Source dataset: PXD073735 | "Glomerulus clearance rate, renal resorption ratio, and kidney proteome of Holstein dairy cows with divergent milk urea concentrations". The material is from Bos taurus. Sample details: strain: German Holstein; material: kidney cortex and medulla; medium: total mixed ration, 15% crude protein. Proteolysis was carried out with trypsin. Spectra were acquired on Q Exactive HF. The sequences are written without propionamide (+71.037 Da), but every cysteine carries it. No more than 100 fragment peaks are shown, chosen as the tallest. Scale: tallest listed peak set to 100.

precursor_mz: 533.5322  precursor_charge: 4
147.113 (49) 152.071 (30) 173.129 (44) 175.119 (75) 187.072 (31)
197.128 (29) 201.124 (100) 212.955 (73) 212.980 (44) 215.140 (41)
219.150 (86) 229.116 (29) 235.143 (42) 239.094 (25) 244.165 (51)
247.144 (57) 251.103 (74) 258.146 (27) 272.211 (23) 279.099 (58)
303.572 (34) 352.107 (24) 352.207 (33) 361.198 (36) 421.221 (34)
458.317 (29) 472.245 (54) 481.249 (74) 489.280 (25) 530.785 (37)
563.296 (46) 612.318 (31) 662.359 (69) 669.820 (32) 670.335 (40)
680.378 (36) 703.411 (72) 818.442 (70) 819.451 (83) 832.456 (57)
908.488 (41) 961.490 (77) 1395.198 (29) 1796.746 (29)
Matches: {"IQHLSTIDYVEEGETIKR": "90%"}
Elemental formula: C93H151N25O32; Organism: Bos taurus; Order taken from the database: I1-T6, G13-K17
Annotation: 961.490 [y8], 175.119 [y1], 481.249 [y8(2+)], 703.411 [y6], 662.359 [b6-H2O], 832.456 [y7], 472.245 [y8-H2O(2+)], 235.143 [y6(3+)], 908.488 [b8], 530.785 [y9(2+)], 680.378 [b6], 361.198 [b3-H2O], 352.207 [y6(2+)], 669.820 [y11(2+)], 612.318 [y10(2+)]